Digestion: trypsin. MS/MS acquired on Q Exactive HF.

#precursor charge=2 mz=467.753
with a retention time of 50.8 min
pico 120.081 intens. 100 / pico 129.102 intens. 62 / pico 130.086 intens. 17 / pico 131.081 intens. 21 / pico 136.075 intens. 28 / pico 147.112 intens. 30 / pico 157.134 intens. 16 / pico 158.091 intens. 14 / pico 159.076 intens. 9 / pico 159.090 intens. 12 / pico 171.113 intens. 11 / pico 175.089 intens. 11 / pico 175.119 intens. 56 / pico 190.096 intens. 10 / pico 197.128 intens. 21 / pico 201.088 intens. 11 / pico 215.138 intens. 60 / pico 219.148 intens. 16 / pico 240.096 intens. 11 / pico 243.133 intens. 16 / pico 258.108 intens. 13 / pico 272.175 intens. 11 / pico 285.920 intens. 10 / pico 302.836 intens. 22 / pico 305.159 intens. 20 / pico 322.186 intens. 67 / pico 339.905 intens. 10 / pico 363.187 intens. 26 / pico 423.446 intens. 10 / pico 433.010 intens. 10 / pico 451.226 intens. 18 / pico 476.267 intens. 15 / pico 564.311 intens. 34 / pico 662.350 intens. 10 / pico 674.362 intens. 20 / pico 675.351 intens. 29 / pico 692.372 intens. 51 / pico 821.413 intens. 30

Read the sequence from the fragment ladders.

Precursor m/z 467.753, charge 2+, neutral mass 933.491 Da.

The y series goes from the C-terminus, and its starting value is water plus a proton (19.018):
y1 175.119: +156.101 = R
y2 322.186: +147.067 = F
y3 451.226: +129.040 = E
y4 564.311: +113.085 = L/I
y5 692.372: +128.061 = Q
y6 821.413: +129.041 = E
From the final y ion to the full peptide (MH+): 113.09 = L/I

The peptide LEQLEFR is the match, with a theoretical mass of 933.492 Da. Note that the steps do not separate L from I.

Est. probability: 0.99
Peak labels: {"y1": 175.12, "y2": 322.19, "y3": 451.23, "y4": 564.31, "y5": 692.37, "y6": 821.41, "b2": 243.13, "y1-17": 158.09, "y2-17": 305.16, "y5-18": 674.36, "y5-17": 675.35, "a2": 215.14, "int EQ-18": 240.10, "int EQ": 258.11, "Imm-F": 120.08}